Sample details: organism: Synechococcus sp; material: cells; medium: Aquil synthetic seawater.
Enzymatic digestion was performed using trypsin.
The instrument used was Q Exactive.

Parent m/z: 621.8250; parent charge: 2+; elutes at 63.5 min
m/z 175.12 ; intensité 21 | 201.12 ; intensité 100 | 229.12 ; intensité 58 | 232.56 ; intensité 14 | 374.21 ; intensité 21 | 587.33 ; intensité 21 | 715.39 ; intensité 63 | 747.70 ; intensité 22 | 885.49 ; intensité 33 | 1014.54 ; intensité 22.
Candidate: DLEAVQGNIQR (prob. 99%)
Modifications: none
Elemental formula: C51H87N17O19
Monoisotopic mass: 1241.6364 Da
Precursor mass error: -0.8 ppm
Share of listed intensity explained: 85%
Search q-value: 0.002
Assigned peaks: 175.12 is y1; 587.33 is y5; 715.39 is y6; 885.49 is y8; 1014.54 is y9; 229.12 is b2; 201.12 is a2